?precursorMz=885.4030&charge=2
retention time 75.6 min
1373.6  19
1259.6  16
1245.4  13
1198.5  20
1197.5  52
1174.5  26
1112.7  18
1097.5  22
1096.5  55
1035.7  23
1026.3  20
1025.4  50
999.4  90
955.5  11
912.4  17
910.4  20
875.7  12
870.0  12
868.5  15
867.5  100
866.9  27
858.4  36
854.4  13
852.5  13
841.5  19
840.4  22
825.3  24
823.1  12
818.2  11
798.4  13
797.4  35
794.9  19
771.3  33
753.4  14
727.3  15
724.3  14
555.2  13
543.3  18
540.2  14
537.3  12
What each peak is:
- y6, 724.3
- y7, 825.3
- y8, 912.4
- y9, 999.4
- y10, 1112.7
- y11, 1259.6
- b6, 771.3
- b7, 858.4
- b10, 1174.5
- b11, 1245.4
- b12, 1373.6
- b6-H2O, 753.4
- b7-H2O, 840.4
Suggested sequence: FESFFLSSTQAQQSY
Est. probability: 99%
Runners-up: none in contention
Monoisotopic mass: 1768.7944 Da
Precursor error: -1.7 ppm
Cleavages seen: 9 of 14
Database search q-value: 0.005
Peptide ends: one end was not made by the enzyme
Residues the ladder does not order: F1-F4, Q13-Y15

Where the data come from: Proteins were cut into peptides with trypsin. Mass spectrometer: LTQ Orbitrap Velos. Fragmentation method: CID. Expect fragment mass errors of up to 0.5 m/z.